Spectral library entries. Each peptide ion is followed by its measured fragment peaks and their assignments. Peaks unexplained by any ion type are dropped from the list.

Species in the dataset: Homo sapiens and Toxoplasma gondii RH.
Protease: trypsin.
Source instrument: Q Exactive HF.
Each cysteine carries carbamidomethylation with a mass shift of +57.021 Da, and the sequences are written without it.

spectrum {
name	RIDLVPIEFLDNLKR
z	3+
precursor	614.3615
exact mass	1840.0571
m/z: 120.081 Int.: 5 "immonium F"
m/z: 175.120 Int.: 3 "y1"
m/z: 183.150 Int.: 3 "int(PI-CO)"
m/z: 211.144 Int.: 2 "int(PI)"
m/z: 229.119 Int.: 1 "int(ID)"
m/z: 340.187 Int.: 3 "int(PIE)"
m/z: 347.717 Int.: 3 "b6++"
m/z: 379.731 Int.: 1 "y6++"
m/z: 385.220 Int.: 9 "b3"
m/z: 416.296 Int.: 2 "y3"
m/z: 453.267 Int.: 2 "y7++"
m/z: 498.304 Int.: 30 "b4"
m/z: 513.314 Int.: 2 "y4-NH3"
m/z: 530.342 Int.: 19 "y4"
m/z: 569.380 Int.: 11 "a5"
m/z: 597.373 Int.: 100 "b5"
m/z: 628.345 Int.: 4 "y5-NH3"
m/z: 645.369 Int.: 33 "y5"
m/z: 758.456 Int.: 32 "y6"
m/z: 779.518 Int.: 13 "a7"
m/z: 807.514 Int.: 22 "b7"
m/z: 905.522 Int.: 64 "y7"
m/z: 908.562 Int.: 11 "a8"
m/z: 936.554 Int.: 44 "b8"
m/z: 1016.546 Int.: 26 "y8-H2O"
m/z: 1034.563 Int.: 89 "y8"
m/z: 1083.618 Int.: 7 "b9"
m/z: 1147.639 Int.: 17 "y9"
m/z: 1244.700 Int.: 18 "y10"
}
Probability: 99%

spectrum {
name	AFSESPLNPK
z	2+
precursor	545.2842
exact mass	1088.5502
m/z: 120.081 Int.: 19 "immonium F"
m/z: 129.103 Int.: 10 "y1-H2O"
m/z: 147.114 Int.: 5 "y1"
m/z: 191.118 Int.: 18 "a2"
m/z: 219.114 Int.: 6 "b2"
m/z: 244.167 Int.: 9 "y2"
m/z: 358.209 Int.: 14 "y3"
m/z: 568.347 Int.: 40 "y5"
m/z: 655.380 Int.: 54 "y6"
m/z: 766.416 Int.: 27 "y7-H2O"
m/z: 784.424 Int.: 26 "y7"
m/z: 871.454 Int.: 100 "y8"
}
Probability: 99%

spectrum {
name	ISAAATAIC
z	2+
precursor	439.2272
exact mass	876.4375
m/z: 133.043 Int.: 20 "immonium C(cam)"
m/z: 179.049 Int.: 100 "y1"
m/z: 183.113 Int.: 10 "b2-H2O"
m/z: 201.124 Int.: 21 "b2"
m/z: 212.104 Int.: 6 "int(SAA-H2O)"
m/z: 230.114 Int.: 14 "int(SAA)"
m/z: 254.150 Int.: 13 "b3-H2O"
m/z: 292.133 Int.: 20 "y2"
m/z: 301.151 Int.: 18 "int(SAAA)"
m/z: 315.167 Int.: 8 "int(AAAT)"
m/z: 325.189 Int.: 5 "b4-H2O"
m/z: 343.199 Int.: 7 "b4"
m/z: 414.238 Int.: 8 "b5"
m/z: 497.272 Int.: 52 "b6-H2O"
m/z: 515.285 Int.: 9 "b6"
m/z: 568.311 Int.: 22 "b7-H2O"
m/z: 586.321 Int.: 10 "b7"
}
Probability: 99%

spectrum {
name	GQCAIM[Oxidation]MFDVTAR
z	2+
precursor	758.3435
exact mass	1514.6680
m/z: 175.119 Int.: 3 "y1"
m/z: 186.088 Int.: 4 "b2"
m/z: 345.159 Int.: 4 "int(CAI)"
m/z: 346.119 Int.: 6 "b3"
m/z: 347.204 Int.: 4 "y3"
m/z: 417.155 Int.: 3 "b4"
m/z: 446.273 Int.: 15 "y4"
m/z: 485.215 Int.: 3 "y8-NH3++"
m/z: 561.301 Int.: 13 "y5"
m/z: 708.370 Int.: 24 "y6"
m/z: 821.393 Int.: 4 "y7-H2O"
m/z: 839.409 Int.: 54 "y7"
m/z: 922.446 Int.: 100 "y8-CH4SO"
m/z: 968.440 Int.: 3 "y8-H2O"
m/z: 986.444 Int.: 50 "y8"
m/z: 1035.531 Int.: 81 "y9-CH4SO"
m/z: 1099.524 Int.: 26 "y9"
m/z: 1106.567 Int.: 55 "y10-CH4SO"
m/z: 1170.562 Int.: 18 "y10"
m/z: 1266.603 Int.: 56 "y11-CH4SO"
m/z: 1330.597 Int.: 14 "y11"
}
Probability: 99%